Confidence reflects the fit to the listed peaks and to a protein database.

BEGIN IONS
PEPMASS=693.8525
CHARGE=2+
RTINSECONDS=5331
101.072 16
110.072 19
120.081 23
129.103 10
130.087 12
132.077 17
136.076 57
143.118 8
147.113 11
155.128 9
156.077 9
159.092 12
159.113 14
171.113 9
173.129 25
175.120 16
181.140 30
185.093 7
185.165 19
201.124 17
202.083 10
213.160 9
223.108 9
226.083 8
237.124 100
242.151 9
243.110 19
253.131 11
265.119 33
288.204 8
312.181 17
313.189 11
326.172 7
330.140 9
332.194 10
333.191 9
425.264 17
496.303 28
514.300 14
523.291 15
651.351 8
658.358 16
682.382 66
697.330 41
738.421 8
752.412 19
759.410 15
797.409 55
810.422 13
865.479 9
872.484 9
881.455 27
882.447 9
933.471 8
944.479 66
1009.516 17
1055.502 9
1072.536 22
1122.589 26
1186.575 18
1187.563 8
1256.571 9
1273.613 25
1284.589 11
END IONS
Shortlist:
* ISNQFDWALMR[+6.0201], probability 0.99
Chemical formula: C56[13C]6H93N17O17S | Precursor mass error: +3.4 ppm | Protein: Leucine-rich PPR motif-containing protein, mitochondrial (LRPPRC, P42704) | Protein positions: 79-89 | Organism: Homo sapiens | Neutral mass: 1385.690 Da
Peak annotations: 181.140 (y1) | 312.181 (y2) | 425.264 (y3) | 496.303 (y4) | 682.382 (y5) | 797.409 (y6) | 944.479 (y7) | 1072.536 (y8) | 1186.575 (y9) | 1273.613 (y10) | 201.124 (b2) | 1055.502 (y8-NH3) | 173.129 (a2) | 330.140 (SNQ internal) | 101.072 (Q immonium) | 120.081 (F immonium) | 159.092 (W immonium)

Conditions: Source species: Homo sapiens. Experimental condition: strain: SNU-16; material: cells; health: stomach cancer; fraction: fraction 6. The digesting enzyme was trypsin. Mass spectrometer: Q Exactive. Fragmentation method: HCD.